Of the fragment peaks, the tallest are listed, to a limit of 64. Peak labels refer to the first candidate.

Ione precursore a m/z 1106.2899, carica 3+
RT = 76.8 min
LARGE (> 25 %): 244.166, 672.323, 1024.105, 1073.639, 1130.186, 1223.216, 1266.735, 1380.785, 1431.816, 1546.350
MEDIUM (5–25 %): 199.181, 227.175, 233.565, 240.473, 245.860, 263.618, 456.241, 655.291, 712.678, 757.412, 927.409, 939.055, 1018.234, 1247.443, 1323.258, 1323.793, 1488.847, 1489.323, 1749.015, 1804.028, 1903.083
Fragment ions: 199.181 = a2, 227.175 = b2, 244.166 = y2, 456.241 = b4, 655.291 = b6-NH3, 672.323 = b6, 939.055 = y17²⁺, 1024.105 = y19²⁺, 1073.639 = y20²⁺, 1130.186 = y21²⁺, 1223.216 = y22²⁺, 1266.735 = y23²⁺, 1323.258 = y24²⁺, 1380.785 = y25²⁺, 1488.847 = y27²⁺
Interpretation: LLNDTDISWLVGLVVTAIAYLLITRGFDPK (fairly high, 90%)
Modified residues: none | Chemical formula: C156H250N36O43 | Calculated mass: 3315.8483 Da | Mass error: -0.1 ppm | Backbone bonds with an ion: 12 of 29 | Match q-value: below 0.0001 | Source protein: Permease for cytosine/purine, uracil, thiamine, allantoin (FEAC_11380, A0A0D8FXL2) | Position in protein: 440-469 | Observed mass: 3315.848 Da | Order not fixed by the main ion series: G12-L13, V14-D28, P29-K30

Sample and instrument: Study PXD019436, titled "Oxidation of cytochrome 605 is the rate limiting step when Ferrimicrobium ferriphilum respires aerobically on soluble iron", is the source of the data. The sample derives from Ferrimicrobium acidiphilum DSM 19497. Recorded for this sample: strain: DSM 19497; material: cells. Proteolysis: trypsin. The fragmentation method was HCD, and the measurements were made on Orbitrap Fusion.